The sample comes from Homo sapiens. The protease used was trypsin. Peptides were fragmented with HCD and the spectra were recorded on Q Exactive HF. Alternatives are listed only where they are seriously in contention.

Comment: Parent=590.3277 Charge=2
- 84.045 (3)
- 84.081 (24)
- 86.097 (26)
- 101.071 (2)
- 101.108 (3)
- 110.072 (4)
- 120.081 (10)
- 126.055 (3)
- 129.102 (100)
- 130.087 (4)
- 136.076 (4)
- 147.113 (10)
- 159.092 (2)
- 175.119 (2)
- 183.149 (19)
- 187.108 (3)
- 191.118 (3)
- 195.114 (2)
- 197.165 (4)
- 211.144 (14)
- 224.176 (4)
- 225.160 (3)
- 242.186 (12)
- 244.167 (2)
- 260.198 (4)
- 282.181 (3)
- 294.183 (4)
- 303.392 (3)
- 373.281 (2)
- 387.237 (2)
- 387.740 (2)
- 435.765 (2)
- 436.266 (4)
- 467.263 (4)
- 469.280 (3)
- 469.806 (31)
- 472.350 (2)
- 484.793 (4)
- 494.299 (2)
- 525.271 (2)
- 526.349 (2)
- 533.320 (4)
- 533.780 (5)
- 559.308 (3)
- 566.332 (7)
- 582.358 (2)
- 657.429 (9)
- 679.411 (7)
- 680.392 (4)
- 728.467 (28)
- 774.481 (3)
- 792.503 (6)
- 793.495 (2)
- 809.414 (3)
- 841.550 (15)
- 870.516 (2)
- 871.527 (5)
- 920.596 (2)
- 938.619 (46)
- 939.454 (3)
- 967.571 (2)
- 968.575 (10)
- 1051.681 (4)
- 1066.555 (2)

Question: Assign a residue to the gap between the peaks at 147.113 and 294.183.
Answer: Taking the difference yields 147.070, in agreement with phenylalanine (F), residue mass 147.068.

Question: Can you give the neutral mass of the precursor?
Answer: Result 1178.641 Da; calc: (m/z − 1.00728) × 2.

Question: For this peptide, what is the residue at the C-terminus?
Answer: K, lysine.

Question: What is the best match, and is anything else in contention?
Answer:
1) LKEEWSLFK [very high]

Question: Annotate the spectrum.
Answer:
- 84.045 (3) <imm(E-H2O)>
- 84.081 (24) <imm(K-NH3)>
- 86.097 (26) <imm(L/I)>
- 101.071 (2) <unknown>
- 101.108 (3) <imm(K)>
- 110.072 (4) <unknown>
- 120.081 (10) <imm(F)>
- 126.055 (3) <unknown>
- 129.102 (100) <y1-H2O>
- 130.087 (4) <y1-NH3>
- 136.076 (4) <unknown>
- 147.113 (10) <y1>
- 159.092 (2) <imm(W)>
- 175.119 (2) <unknown>
- 183.149 (19) <unknown>
- 187.108 (3) <unknown>
- 191.118 (3) <unknown>
- 195.114 (2) <unknown>
- 197.165 (4) <unknown>
- 211.144 (14) <unknown>
- 224.176 (4) <b2-H2O>
- 225.160 (3) <b2-NH3>
- 242.186 (12) <b2>
- 244.167 (2) <unknown>
- 260.198 (4) <unknown>
- 282.181 (3) <unknown>
- 294.183 (4) <y2>
- 303.392 (3) <unknown>
- 373.281 (2) <unknown>
- 387.237 (2) <unknown>
- 387.740 (2) <unknown>
- 435.765 (2) <unknown>
- 436.266 (4) <unknown>
- 467.263 (4) <unknown>
- 469.280 (3) <unknown>
- 469.806 (31) <unknown>
- 472.350 (2) <unknown>
- 484.793 (4) <unknown>
- 494.299 (2) <y4>
- 525.271 (2) <y8-NH3++>
- 526.349 (2) <unknown>
- 533.320 (4) <unknown>
- 533.780 (5) <y8++>
- 559.308 (3) <unknown>
- 566.332 (7) <unknown>
- 582.358 (2) <unknown>
- 657.429 (9) <unknown>
- 679.411 (7) <unknown>
- 680.392 (4) <unknown>
- 728.467 (28) <unknown>
- 774.481 (3) <unknown>
- 792.503 (6) <unknown>
- 793.495 (2) <unknown>
- 809.414 (3) <y6>
- 841.550 (15) <unknown>
- 870.516 (2) <unknown>
- 871.527 (5) <unknown>
- 920.596 (2) <unknown>
- 938.619 (46) <unknown>
- 939.454 (3) <unknown>
- 967.571 (2) <unknown>
- 968.575 (10) <unknown>
- 1051.681 (4) <unknown>
- 1066.555 (2) <y8>

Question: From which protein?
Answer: Afadin- and alpha-actinin-binding protein (SSX2IP, Q9Y2D8), residues 432 to 440.

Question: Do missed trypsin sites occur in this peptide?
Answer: The missed-cleavage count is 1, with no cut after K2.